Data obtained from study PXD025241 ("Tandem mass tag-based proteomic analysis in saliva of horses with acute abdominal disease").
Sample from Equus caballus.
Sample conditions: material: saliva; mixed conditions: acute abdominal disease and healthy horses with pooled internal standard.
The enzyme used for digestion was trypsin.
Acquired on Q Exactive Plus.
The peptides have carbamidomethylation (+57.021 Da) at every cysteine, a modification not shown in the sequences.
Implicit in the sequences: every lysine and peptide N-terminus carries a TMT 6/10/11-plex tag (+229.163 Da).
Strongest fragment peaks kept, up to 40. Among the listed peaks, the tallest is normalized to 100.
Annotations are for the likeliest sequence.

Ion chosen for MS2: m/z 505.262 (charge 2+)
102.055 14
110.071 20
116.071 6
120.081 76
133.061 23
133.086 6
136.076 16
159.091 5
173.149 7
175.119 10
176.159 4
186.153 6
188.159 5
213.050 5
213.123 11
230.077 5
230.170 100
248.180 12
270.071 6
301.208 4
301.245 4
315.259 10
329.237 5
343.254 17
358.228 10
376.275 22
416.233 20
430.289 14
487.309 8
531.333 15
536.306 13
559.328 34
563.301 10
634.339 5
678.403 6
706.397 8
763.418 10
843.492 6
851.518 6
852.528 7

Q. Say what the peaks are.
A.
y1 +N: 133.061
b1 +I: 343.254
b2 +S: 430.289
b3 +E: 559.328
b4 +F: 706.397
b5 +G: 763.418
y2-NH3: 230.077
a1: 315.259
a3: 531.333
a4: 678.403
imm. E: 102.055
imm. F: 120.081
intact tag: 230.170

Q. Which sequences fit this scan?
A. ISEFGNN [99%]

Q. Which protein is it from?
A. Lipocalin/cytosolic fatty-acid binding domain-containing protein (LOC100053601, A0A5F5PQP7), residues 159 to 165; it is shared, with other genes numbering 1.

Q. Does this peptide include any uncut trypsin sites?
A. Missed cleavages: none.

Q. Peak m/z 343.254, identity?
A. It is b1 at m/z 343.254: the first residue (I), charge 1+.

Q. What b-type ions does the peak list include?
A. b1, b2, b3, b4 and b5.